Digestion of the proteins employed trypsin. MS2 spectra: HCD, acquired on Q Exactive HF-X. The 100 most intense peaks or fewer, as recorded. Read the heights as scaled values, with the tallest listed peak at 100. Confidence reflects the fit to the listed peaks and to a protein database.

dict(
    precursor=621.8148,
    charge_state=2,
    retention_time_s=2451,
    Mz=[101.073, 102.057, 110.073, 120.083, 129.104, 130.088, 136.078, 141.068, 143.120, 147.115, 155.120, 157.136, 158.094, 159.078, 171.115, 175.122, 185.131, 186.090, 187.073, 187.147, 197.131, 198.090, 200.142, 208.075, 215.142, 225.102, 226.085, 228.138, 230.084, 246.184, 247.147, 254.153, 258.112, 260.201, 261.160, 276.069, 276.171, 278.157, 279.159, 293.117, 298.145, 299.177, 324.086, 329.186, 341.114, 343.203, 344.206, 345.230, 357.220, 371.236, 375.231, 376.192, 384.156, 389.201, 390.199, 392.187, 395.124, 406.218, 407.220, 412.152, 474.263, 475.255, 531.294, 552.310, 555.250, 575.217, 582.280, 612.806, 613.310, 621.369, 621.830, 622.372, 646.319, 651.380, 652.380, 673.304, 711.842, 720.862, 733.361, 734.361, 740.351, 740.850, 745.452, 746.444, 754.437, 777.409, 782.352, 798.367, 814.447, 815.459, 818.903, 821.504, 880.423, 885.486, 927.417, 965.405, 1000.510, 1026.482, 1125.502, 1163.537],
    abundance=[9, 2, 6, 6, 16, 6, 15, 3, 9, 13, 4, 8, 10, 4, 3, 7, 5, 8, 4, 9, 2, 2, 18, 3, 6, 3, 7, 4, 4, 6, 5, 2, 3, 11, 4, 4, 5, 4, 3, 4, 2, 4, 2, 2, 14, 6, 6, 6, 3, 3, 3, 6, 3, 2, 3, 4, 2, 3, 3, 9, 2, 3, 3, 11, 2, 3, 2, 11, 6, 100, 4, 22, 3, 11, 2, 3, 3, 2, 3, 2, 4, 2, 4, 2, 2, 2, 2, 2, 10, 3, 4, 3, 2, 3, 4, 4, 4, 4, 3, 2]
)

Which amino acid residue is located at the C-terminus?
Lysine, written K.

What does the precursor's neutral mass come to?
Take the m/z, subtract 1.00728, multiply what remains by 2, and you get 1241.615 Da.

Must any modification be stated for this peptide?
Modifications to report: none.

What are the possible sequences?
QNDAYVYEIK
Certainty: high
Next best: none in contention

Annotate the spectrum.
129.10 is y1-H2O, 136.08 is imm Y, 341.11 is b3-NH3, 147.12 is y1, 260.20 is y2, 552.31 is y4, 612.81 is p-H2O(2+), 651.38 is y5, 814.45 is y6, 101.07 is a1, 412.15 is b4-NH3, 226.09 is b2-NH3, 130.09 is y1-NH3, 613.31 is p-H2O(2+)+i, 1000.51 is y8, 392.19 is int VYE, 673.30 is b6-H2O, 371.24 is y3-H2O, 885.49 is y7, 225.10 is b2-H2O, 575.22 is b5-NH3, 102.06 is imm E, 652.38 is y5+i, 555.25 is int YVYE

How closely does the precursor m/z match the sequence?
The expected m/z is 621.8037, making the error +17.9 ppm.

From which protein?
Lipoprotein (CNY62_09965, A0A1D2LFS4, Brochothrix thermosphacta), residues 128 to 137.

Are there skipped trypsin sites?
There are none.

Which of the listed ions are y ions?
y1, y2, y4, y5, y6, y7 and y8.